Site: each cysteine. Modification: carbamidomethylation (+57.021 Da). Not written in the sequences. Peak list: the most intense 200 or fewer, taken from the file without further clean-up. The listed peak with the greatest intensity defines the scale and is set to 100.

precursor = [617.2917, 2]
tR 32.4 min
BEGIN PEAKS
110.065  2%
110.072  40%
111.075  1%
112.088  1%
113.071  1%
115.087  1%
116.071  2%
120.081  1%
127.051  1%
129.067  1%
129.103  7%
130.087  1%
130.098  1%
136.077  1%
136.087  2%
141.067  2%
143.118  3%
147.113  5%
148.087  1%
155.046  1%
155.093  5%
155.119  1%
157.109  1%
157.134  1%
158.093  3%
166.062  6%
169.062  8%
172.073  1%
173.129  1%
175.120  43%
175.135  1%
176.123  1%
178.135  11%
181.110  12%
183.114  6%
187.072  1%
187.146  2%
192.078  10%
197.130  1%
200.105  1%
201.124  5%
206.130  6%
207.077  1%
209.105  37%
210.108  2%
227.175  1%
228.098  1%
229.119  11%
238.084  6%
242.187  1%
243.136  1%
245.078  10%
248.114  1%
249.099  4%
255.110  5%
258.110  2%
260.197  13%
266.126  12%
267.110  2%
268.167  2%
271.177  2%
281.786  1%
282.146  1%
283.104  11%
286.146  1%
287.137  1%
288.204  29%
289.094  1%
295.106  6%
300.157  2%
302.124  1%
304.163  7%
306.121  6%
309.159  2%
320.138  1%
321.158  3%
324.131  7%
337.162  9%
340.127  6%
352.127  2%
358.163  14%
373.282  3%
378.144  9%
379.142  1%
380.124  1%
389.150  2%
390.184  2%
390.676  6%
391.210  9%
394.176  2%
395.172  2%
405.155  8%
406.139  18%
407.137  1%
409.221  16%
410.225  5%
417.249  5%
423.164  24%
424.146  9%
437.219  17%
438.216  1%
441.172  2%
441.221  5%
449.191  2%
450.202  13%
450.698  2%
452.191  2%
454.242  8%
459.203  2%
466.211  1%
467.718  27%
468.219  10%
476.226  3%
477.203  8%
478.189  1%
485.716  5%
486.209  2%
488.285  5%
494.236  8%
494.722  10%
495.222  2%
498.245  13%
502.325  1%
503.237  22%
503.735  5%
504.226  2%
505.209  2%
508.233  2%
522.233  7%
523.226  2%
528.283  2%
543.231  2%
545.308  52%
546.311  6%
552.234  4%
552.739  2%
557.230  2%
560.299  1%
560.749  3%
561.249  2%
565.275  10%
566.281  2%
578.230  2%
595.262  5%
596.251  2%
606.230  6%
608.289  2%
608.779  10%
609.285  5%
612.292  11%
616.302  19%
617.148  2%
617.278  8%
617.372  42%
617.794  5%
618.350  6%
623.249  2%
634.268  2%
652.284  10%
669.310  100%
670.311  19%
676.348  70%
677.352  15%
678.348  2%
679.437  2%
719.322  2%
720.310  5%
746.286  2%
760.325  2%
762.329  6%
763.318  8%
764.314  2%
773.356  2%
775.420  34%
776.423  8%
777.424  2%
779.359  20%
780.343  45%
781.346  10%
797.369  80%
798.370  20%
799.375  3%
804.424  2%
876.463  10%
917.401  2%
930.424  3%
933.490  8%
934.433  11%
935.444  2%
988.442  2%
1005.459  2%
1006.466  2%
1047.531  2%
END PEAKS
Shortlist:
1. LDAHQGNGHER (99%)
Mods: none
Molecular formula: C49H76N20O18
Mass error: +3.4 ppm
Explained intensity: 50%
Taxon: Homo sapiens
Order not shown by the fragments: none
Assigned peaks: 669.310 y6, 797.369 y7, 780.343 y7-17, 175.120 y1, 110.072 Imm-H, 209.105 internal AH, 467.718 y8^2, 503.237 y9^2, 798.370 y7+i, 779.359 y7-18, 670.311 y6+i, 437.219 b4, 409.221 a4, 498.245 y4, 181.110 internal AH-28, 266.126 internal HQ, 934.433 y8, 229.119 b2, 612.292 y5, 468.219 y8^2+i, 494.722 y9-17^2, 565.275 b5, 608.779 parent-17^2, 781.346 y7-17+i, 652.284 y6-17, 337.162 internal AHQ, 494.236 y9-18^2, 324.131 internal DAH, 304.163 y2, 390.676 y7-17^2, 441.221 y3, 201.124 a2, 503.735 y9^2+i, 595.262 y5-17, 609.285 parent-17^2+i, 410.225 a4+i, 552.234 y10-17^2, 249.099 internal HE-18, 158.093 y1-17, 799.375 y7+2i, 560.749 y10^2, 930.424 b9, 608.289 parent-18^2, 267.110 internal HE, 988.442 y9-17, 1005.459 y9, 495.222 y9-17^2+i, 210.108 internal AH+i, 935.444 y8+i, 552.739 y10-17^2+i, 390.184 y7-18^2, 452.191 internal DAHQ, 917.401 y8-17, 561.249 y10^2+i, 1006.466 y9+i, 459.203 y8-17^2, 300.157 b3, 566.281 b5+i, 187.072 internal DA, 172.073 internal GN, 157.109 y1-18, 287.137 y2-17, 112.088 Imm-R-17, 282.146 b3-18, 176.123 y1+i, 111.075 Imm-H+i

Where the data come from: Organism(s): Homo sapiens. Peptides were fragmented with HCD.